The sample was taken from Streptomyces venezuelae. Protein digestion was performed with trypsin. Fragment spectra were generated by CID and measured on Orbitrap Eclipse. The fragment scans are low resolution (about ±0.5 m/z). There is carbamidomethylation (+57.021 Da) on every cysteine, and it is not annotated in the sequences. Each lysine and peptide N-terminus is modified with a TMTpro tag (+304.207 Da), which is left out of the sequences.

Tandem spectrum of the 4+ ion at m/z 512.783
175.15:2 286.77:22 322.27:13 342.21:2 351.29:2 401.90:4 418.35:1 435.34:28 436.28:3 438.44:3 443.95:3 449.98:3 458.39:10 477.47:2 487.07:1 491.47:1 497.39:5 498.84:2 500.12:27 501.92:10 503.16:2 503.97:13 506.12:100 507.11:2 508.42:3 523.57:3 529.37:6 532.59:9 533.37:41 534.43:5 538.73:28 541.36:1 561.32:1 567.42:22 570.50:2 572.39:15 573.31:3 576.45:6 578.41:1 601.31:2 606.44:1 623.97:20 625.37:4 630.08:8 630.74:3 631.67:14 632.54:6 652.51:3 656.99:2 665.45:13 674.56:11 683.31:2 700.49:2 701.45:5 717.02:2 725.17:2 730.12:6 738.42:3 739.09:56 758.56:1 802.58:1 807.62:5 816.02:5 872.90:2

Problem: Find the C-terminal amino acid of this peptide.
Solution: Arginine (R).

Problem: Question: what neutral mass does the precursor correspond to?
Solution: The neutral mass is 2047.103 Da, from (m/z − 1.00728) × 4.

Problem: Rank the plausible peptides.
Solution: LDVSREELTEHLFR
Confidence: firm

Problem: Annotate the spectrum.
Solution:
506.12 y12³⁺
739.09 b10²⁺
533.37 b2
435.34 y3
286.77 y4²⁺
567.42 b7²⁺
623.97 b8²⁺
572.39 y4
665.45 y10²⁺ or b9-H2O²⁺
322.27 y2
674.56 b9²⁺
458.39 y7²⁺
816.02 y13²⁺
534.43 b2+i
401.90 y6²⁺
436.28 y3+i
573.31 y4+i
351.29 y5²⁺

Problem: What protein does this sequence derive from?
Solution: Trigger factor (tig, A0A5P2AVH4), residues 367 to 380.

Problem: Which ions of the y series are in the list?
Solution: y2, y3, y4, y5, y6, y7, y12 and y13.